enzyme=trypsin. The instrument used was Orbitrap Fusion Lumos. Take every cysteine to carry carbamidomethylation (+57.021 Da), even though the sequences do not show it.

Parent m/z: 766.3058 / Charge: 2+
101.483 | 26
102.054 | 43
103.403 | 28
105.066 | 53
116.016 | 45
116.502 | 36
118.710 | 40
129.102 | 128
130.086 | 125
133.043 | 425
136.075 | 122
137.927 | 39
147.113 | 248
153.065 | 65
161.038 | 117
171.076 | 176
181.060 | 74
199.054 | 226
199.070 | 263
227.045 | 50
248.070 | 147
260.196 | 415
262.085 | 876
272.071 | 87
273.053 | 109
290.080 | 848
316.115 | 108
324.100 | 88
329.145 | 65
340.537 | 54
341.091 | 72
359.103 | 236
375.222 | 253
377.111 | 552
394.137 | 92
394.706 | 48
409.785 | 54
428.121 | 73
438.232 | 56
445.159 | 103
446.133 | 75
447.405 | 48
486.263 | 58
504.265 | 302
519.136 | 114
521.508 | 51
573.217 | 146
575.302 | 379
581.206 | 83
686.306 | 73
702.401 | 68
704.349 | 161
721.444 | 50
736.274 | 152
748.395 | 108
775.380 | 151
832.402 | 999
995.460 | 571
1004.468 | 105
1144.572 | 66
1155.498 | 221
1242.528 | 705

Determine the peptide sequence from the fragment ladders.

Precursor at m/z 766.3058 and 2+, hence neutral mass 1530.597 Da.

y-ion series, C-terminus onward, starting at 19.018 (water plus a proton):
y1 147.113: +128.095 = K
y2 260.196: +113.083 = L/I
y3 375.222: +115.026 = D
y4 504.265: +129.043 = E
y5 575.302: +71.037 = A
y6 704.349: +129.047 = E
y7 775.380: +71.031 = A
y8 832.402: +57.022 = G
y9 995.460: +163.058 = Y
y10 1155.498: +160.038 = C(+57.02)
y11 1242.528: +87.030 = S
Last y -> MH+ (whole peptide): 289.08 = a gap, perhaps C(+57.02) + E

Take a proton (1.007) as the start and read the b series from the N-terminus:
b2 290.080: +289.073 = a gap, perhaps C(+57.02) + E
b3 377.111: +87.031 = S

That gives (289.073 Da)SCYGAEAEDLK; these steps do not settle the rest. Mass does not tell L from I, so L stands for either.

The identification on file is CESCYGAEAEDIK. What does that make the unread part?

289.073 Da is C(cam)E, whose residues add up to 289.073.
The peptide's calculated mass is 1530.597 Da.

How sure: very high, 99%
Labelled peaks: 102.054 [Imm-E]; 129.102 [y1-H2O]; 130.086 [y1-NH3]; 133.043 [a1]; 136.075 [Imm-Y]; 147.113 [y1]; 248.070 [int SC]; 260.196 [y2]; 262.085 [a2]; 272.071 [b2-H2O]; 290.080 [b2]; 316.115 [int AED]; 324.100 [int CY]; 329.145 [int GAEA]; 359.103 [b3-H2O]; 375.222 [y3]; 377.111 [b3]; 504.265 [y4]; 519.136 [b4-H2O]; 575.302 [y5]; 704.349 [y6]; 775.380 [y7]; 832.402 [y8]; 995.460 [y9]; 1155.498 [y10]; 1242.528 [y11]